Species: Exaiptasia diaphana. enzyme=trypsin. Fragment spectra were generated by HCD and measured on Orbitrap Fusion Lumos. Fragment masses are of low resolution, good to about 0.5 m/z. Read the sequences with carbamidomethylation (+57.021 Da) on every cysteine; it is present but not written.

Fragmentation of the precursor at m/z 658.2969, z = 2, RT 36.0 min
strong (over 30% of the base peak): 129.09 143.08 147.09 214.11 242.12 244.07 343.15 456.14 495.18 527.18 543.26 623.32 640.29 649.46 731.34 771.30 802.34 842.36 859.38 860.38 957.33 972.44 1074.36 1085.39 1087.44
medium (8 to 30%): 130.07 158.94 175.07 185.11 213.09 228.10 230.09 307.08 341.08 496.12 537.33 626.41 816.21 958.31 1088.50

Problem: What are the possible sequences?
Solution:
1. ETGADALYSTCK: 0.99

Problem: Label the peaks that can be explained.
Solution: 147.09 [y1]; 307.08 [y2]; 495.18 [y4]; 771.30 [y6]; 842.36 [y7]; 957.33 [y8]; 1085.39 [y10]; 543.26 [y10 2+]; 129.09 [y1-H2O]; 213.09 [b2-H2O]; 341.08 [b4-H2O]; 456.14 [b5-H2O]; 527.18 [b6-H2O]; 640.29 [b7-H2O]; 649.46 [parent-H2O 2+]; 496.12 [y4 isotope]; 958.31 [y8 isotope]

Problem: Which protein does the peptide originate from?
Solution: Uncharacterized protein (A0A913X7I8), residues 2542 to 2553.